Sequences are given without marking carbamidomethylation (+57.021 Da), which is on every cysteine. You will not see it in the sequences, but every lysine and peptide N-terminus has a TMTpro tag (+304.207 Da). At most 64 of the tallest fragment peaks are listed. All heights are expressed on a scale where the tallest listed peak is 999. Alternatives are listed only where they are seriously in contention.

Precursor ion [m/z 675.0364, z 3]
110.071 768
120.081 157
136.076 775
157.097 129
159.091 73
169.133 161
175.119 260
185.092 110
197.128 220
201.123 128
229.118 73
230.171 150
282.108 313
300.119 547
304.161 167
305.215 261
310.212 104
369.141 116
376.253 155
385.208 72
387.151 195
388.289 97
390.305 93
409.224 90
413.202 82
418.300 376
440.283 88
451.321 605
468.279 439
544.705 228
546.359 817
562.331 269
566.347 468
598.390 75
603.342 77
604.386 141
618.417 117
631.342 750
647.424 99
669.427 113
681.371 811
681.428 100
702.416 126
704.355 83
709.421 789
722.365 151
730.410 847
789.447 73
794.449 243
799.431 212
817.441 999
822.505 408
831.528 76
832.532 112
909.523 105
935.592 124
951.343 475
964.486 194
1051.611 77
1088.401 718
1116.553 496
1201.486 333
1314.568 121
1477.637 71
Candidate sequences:
- YYVSPSDLLDDK | very strong, 99%
Modified residues: only the fixed ones
Chemical formula: C80[13C]14H145N15[15N]4O29
Monoisotopic mass: 2022.0807 Da
Error: +3.3 ppm
Bonds covered: 8 of 11
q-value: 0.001
Source protein: Mediator of RNA polymerase II transcription subunit 1 (MED1, Q15648)
Residues: 224-235
Protein's organism: Homo sapiens
Order taken from the database: P5-D7
Peak labels:
110.071 768 unassigned
120.081 157 unassigned
136.076 775 Imm-Y
157.097 129 unassigned
159.091 73 unassigned
169.133 161 unassigned
175.119 260 unassigned
185.092 110 unassigned
197.128 220 unassigned
201.123 128 unassigned
229.118 73 unassigned
230.171 150 unassigned
282.108 313 PSD-H2O internal
300.119 547 PSD internal
304.161 167 unassigned
305.215 261 cleaved tag
310.212 104 unassigned
369.141 116 unassigned
376.253 155 unassigned
385.208 72 unassigned
387.151 195 SPSD internal
388.289 97 unassigned
390.305 93 unassigned
409.224 90 unassigned
413.202 82 PSDL internal
418.300 376 unassigned
440.283 88 a1
451.321 605 y1
468.279 439 b1
544.705 228 unassigned
546.359 817 unassigned
562.331 269 unassigned
566.347 468 y2
598.390 75 unassigned
603.342 77 a2
604.386 141 unassigned
618.417 117 unassigned
631.342 750 b2
647.424 99 unassigned
669.427 113 unassigned
681.371 811 y3
681.428 100 unassigned
702.416 126 a3
704.355 83 unassigned
709.421 789 unassigned
722.365 151 unassigned
730.410 847 b3
789.447 73 a4
794.449 243 unassigned
799.431 212 b4-H2O
817.441 999 b4
822.505 408 unassigned
831.528 76 unassigned
832.532 112 unassigned
909.523 105 unassigned
935.592 124 unassigned
951.343 475 unassigned
964.486 194 unassigned
1051.611 77 unassigned
1088.401 718 unassigned
1116.553 496 b7
1201.486 333 unassigned
1314.568 121 unassigned
1477.637 71 unassigned

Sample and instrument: Origin (species): Homo sapiens. Enzyme used for proteolysis: trypsin. Fragmentation: HCD.